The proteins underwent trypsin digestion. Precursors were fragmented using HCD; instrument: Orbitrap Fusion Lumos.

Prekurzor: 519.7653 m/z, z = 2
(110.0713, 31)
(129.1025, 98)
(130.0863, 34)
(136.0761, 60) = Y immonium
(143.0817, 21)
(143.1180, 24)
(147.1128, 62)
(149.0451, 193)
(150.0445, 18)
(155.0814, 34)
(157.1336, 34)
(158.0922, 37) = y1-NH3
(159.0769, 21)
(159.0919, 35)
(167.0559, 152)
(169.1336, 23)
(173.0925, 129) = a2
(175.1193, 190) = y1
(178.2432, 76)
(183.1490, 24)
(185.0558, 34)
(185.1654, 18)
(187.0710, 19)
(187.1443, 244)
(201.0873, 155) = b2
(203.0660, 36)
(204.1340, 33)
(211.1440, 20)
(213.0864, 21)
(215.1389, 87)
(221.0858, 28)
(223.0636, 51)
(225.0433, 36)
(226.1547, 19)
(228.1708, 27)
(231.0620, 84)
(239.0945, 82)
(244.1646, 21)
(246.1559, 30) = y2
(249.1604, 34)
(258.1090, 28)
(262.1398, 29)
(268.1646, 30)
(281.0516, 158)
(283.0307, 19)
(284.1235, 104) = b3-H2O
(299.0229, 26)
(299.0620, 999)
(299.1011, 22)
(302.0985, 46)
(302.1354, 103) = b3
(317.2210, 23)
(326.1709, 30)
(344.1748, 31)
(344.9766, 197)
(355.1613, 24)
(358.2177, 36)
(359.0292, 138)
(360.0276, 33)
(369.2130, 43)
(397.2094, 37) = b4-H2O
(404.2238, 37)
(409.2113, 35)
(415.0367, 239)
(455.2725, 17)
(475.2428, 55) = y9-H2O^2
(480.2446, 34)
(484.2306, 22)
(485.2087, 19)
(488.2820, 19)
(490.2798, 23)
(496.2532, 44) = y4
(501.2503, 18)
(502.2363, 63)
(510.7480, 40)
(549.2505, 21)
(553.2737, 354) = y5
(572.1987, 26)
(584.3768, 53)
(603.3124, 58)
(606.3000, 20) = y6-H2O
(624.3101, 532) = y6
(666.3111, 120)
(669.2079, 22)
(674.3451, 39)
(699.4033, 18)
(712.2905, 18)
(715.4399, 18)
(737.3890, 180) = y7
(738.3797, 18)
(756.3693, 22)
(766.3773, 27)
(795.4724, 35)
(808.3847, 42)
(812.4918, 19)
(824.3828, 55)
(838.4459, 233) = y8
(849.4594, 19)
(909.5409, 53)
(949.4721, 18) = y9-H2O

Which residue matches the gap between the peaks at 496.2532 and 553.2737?
Subtraction gives 57.0205, which matches the residue mass of glycine (G) (57.0215).

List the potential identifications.
AETLAGSYAR [very high]
Likely also present: KPLDPAVLGK, charge 2, m/z 519.32; its peaks: 147.11 [y1]; 204.13 [y2]; 226.15 [b2]; 317.22 [y3]; 584.38 [y6]; 699.40 [y7]; 812.49 [y8]; 909.54 [y9]